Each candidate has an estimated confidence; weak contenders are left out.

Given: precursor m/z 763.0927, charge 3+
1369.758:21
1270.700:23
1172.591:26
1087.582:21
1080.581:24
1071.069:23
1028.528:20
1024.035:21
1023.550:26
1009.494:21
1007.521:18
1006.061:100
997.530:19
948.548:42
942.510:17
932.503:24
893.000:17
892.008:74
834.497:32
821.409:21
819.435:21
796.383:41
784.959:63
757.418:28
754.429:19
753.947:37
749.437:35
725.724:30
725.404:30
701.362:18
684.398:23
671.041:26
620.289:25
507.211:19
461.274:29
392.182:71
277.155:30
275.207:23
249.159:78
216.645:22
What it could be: {"LYDIDVAKVNTLIRPDGEKK": "almost certain"}
Theoretical neutral mass: 2286.2583 Da
Matched intensity: 65%
Bonds covered: 13 of 19
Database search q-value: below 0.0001
Protein: Large ribosomal subunit protein uL23 (Rpl23a, P62751)
Order taken from the database: N10-D16
Peak annotations: [(275.21, "y2"), (461.27, "y4"), (1270.70, "y11"), (1369.76, "y12"), (749.44, "y13^2"), (784.96, "y14^2"), (834.50, "y15^2"), (892.01, "y16^2"), (948.55, "y17^2"), (1006.06, "y18^2"), (671.04, "y18^3"), (1087.58, "y19^2"), (277.16, "b2"), (392.18, "b3"), (620.29, "b5"), (942.51, "b17^2"), (1071.07, "b19^2"), (997.53, "y18-NH3^2"), (701.36, "b6-H2O"), (249.16, "a2"), (757.42, "precursor-NH3^3"), (507.21, "internal YDID")]

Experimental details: Sample organism: Mus musculus. Sample details: strain: NRAS-mutated mouse melanoma cells; material: cultured melanoma cells; medium: HAM F-12 with 10% fetal bovine serum; extract: anti-ARAF immunoprecipitation, on-bead tryptic digest. Protein digestion was performed with trypsin. The measurements used Q Exactive HF-X as the mass spectrometer and HCD for fragmentation.